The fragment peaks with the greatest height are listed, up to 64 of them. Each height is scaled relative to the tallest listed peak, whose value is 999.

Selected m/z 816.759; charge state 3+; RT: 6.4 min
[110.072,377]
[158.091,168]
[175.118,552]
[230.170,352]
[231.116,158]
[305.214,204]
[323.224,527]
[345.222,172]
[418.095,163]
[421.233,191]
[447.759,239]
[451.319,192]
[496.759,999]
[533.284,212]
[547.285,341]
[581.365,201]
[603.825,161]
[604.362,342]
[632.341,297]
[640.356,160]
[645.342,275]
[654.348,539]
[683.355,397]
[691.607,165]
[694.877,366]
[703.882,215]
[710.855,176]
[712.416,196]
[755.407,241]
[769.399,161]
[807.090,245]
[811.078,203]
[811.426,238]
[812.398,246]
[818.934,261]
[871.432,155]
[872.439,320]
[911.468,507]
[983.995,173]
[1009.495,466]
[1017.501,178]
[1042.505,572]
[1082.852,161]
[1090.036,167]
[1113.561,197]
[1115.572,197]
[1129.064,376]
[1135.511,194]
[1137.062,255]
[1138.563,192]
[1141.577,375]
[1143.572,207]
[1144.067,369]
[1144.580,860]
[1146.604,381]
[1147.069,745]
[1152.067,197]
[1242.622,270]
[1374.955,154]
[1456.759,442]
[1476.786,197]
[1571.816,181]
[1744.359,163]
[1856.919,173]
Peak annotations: y1 +R at 175.12 | y3 +GL at 345.22 | y6 +NSH at 683.36 | y7 +E at 812.40 | y8 +V at 911.47 | y9 +M at 1042.51 | y10 +V at 1141.58 | y11 +T at 1242.62 | y13 +TI at 1456.76 | y17 at 1856.92 | b6++ at 496.76 | b7++ +T at 547.29 | b8++ +I at 603.83 | b9++ +T at 654.35 | b10++ +V at 703.88 | b11++ +M at 769.40 | b12++ +V at 818.93 | b15++ +ENS at 984.00 | y1-NH3 at 158.09 | y16-H2O++ at 871.43 | b9-H2O++ at 645.34 | b10-H2O++ at 694.88 | b18-NH3++ at 1129.06 | p-NH3+++ at 811.08 | internal-VM at 231.12 | Imm-H at 110.07 | tag ion at 305.21
Matches:
- [TMTpro]-MRPSTDTITVMVENSHGLR | 99%
Bond coverage: 12 of 18
Residues whose order the peaks leave open: M1-R2, P3-D6, N14-S15, G17-L18

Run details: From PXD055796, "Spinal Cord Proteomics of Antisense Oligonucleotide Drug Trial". organism=Homo sapiens. The proteins had been digested by trypsin. Instrument: Orbitrap Astral; fragmentation: HCD.